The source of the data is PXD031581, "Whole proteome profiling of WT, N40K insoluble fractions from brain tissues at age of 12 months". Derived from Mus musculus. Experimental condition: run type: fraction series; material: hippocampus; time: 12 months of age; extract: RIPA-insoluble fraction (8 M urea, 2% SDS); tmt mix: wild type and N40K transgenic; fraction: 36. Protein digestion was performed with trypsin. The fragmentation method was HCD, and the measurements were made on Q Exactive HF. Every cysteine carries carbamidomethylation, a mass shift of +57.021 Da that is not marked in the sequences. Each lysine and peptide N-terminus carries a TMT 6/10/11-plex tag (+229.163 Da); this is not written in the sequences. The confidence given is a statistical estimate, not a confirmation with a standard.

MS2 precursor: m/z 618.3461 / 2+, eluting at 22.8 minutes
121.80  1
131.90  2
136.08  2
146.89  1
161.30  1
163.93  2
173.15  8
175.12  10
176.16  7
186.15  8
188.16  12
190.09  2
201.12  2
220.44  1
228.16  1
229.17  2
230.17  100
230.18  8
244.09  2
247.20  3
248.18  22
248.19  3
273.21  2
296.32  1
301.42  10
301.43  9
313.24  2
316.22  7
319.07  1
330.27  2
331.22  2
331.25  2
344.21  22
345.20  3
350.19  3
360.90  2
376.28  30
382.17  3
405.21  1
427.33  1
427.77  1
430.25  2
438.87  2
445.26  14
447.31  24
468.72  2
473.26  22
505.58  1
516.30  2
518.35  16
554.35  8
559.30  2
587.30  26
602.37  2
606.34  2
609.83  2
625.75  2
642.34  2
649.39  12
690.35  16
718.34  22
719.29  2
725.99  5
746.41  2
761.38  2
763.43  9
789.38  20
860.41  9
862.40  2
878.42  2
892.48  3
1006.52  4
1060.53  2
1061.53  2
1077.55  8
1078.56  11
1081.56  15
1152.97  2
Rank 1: NENMAAK
Chance of being right: 99%
Modifications: only the fixed ones
Formula: C46[13C]8H92N12[15N]2O16S
Share of listed intensity explained: 62%
Bonds covered: 6 of 6
Taxon: Mus musculus
Precursor neutral mass: 1234.678 Da
Peak annotations:
376.28	y1
447.31	y2
518.35	y3
649.39	y4
763.43	y5
892.48	y6
344.21	b1
473.26	b2
587.30	b3
718.34	b4
789.38	b5
860.41	b6
746.41	y5-NH3
316.22	a1
445.26	a2
559.30	a3
690.35	a4
761.38	a5
609.83	precursor-NH3^2+
244.09	int EN
230.17	intact tag